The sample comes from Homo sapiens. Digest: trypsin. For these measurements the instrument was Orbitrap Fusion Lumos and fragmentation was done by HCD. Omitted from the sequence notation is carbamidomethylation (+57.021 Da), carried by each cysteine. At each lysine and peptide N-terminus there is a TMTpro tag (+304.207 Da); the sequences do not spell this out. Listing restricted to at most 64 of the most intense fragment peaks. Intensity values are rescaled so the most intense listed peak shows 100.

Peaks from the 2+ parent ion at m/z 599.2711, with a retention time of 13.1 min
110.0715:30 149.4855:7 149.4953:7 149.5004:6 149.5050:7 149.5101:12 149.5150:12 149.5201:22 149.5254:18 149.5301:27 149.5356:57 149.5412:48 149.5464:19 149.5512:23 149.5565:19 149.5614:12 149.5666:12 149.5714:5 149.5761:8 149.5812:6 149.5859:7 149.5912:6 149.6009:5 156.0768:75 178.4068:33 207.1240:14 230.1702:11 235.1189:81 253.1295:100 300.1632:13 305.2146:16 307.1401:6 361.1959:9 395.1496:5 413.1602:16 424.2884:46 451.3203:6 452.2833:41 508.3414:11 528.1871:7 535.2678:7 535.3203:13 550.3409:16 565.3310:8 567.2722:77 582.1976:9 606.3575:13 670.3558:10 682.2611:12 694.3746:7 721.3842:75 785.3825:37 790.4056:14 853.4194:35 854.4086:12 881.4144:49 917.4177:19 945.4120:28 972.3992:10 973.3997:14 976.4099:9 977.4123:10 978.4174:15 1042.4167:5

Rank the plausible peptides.
FM[+15.9949]ADCPH (very strong)

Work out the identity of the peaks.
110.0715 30 imm H
149.4855 7 unassigned
149.4953 7 unassigned
149.5004 6 unassigned
149.5050 7 unassigned
149.5101 12 unassigned
149.5150 12 unassigned
149.5201 22 unassigned
149.5254 18 unassigned
149.5301 27 unassigned
149.5356 57 unassigned
149.5412 48 unassigned
149.5464 19 unassigned
149.5512 23 unassigned
149.5565 19 unassigned
149.5614 12 unassigned
149.5666 12 unassigned
149.5714 5 unassigned
149.5761 8 unassigned
149.5812 6 unassigned
149.5859 7 unassigned
149.5912 6 unassigned
149.6009 5 unassigned
156.0768 75 y1
178.4068 33 unassigned
207.1240 14 unassigned
230.1702 11 unassigned
235.1189 81 y2-18
253.1295 100 y2
300.1632 13 unassigned
305.2146 16 cleaved tag
307.1401 6 unassigned
361.1959 9 unassigned
395.1496 5 y3-18
413.1602 16 y3
424.2884 46 a1
451.3203 6 unassigned
452.2833 41 b1
508.3414 11 unassigned
528.1871 7 y4
535.2678 7 unassigned
535.3203 13 b2-64
550.3409 16 unassigned
565.3310 8 unassigned
567.2722 77 prec-64^2
582.1976 9 unassigned
606.3575 13 b3-64
670.3558 10 b3
682.2611 12 y6-64
694.3746 7 unassigned
721.3842 75 b4-64
785.3825 37 b4
790.4056 14 unassigned
853.4194 35 unassigned
854.4086 12 unassigned
881.4144 49 b5-64
917.4177 19 a5
945.4120 28 b5
972.3992 10 unassigned
973.3997 14 unassigned
976.4099 9 unassigned
977.4123 10 unassigned
978.4174 15 unassigned
1042.4167 5 unassigned

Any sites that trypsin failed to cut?
There are none.